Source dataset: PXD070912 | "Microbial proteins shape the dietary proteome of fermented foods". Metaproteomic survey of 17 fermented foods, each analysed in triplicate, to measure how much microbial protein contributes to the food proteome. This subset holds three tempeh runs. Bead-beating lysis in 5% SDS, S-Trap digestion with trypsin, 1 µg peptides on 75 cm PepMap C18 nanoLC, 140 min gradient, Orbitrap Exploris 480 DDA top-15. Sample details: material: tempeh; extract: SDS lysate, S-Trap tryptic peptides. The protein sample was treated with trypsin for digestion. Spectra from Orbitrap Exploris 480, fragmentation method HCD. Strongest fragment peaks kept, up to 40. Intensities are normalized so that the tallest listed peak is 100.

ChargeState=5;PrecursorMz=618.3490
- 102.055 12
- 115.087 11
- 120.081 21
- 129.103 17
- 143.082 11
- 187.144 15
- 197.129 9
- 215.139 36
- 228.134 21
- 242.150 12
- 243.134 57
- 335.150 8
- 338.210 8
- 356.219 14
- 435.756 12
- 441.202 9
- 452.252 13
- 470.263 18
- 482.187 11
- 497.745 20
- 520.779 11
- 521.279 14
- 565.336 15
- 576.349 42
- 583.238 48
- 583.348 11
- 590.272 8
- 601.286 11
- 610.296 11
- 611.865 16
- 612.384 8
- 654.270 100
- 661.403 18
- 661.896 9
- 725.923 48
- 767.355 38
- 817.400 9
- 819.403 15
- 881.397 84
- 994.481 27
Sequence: AAVAWEAGKPLSIETIEVAPPQKGEVRLK, possible
Observed mass: 3086.709 Da
Fragment ions:
y10 2+ 576.35
y11 2+ 611.87
y12 2+ 661.40
y13 2+ 725.92
b2 143.08
b3 242.15
y1-H2O 129.10
b6-H2O 610.30
a2 115.09
E immonium 102.06
Looks chimeric with: ELINLATM[Oxidation]C[Carbamidomethyl]R [z=2] - b2 243.13, y2 335.15, b3 356.22, b4 470.26, y3 482.19, y4 583.24, b5 583.35, y5 654.27, y6 767.36, y7 881.40, y8 994.48